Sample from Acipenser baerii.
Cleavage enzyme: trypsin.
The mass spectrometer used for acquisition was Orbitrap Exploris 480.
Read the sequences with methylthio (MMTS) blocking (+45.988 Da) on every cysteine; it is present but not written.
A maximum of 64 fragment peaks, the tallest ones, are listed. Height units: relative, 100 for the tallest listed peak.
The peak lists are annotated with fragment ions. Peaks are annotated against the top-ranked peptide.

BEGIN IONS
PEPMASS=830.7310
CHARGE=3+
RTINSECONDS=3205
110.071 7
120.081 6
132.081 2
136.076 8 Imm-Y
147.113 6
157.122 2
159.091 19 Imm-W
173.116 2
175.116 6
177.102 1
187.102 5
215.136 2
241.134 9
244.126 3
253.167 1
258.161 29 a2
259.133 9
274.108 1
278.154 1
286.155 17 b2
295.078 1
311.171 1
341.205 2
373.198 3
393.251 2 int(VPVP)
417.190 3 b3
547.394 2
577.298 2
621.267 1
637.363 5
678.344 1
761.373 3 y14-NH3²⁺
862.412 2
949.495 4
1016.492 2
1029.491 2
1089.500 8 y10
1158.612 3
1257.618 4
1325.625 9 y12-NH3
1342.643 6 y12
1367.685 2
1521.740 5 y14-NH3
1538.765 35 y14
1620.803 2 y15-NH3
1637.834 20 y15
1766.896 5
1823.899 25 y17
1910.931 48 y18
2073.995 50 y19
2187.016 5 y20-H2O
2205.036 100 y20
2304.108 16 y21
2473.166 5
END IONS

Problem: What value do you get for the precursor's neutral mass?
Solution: 2489.171 Da, obtained as 3 × (m/z − 1.00728).

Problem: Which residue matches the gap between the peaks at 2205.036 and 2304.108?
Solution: The spacing of 99.072 matches valine (V), whose residue mass is 99.068.

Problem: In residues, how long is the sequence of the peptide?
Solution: Its length is 22 residues.

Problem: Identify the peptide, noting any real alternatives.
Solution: WVMYSGEVPVPRPGACINNQAR
Certainty: 99%

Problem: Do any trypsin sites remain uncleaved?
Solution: It has none.

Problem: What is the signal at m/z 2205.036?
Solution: The peak at m/z 2205.036 is the ion y20, which here means the last 20 residues (MYSGEVPVPRPGACINNQAR), charge 1+.

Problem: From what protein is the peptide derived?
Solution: Semaphorin-1A (sema4e, A0AAD8FPN0, Acipenser oxyrinchus), residues 358 to 379.

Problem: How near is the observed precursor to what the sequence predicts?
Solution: Theoretical m/z 830.7328; mass error -2.2 ppm.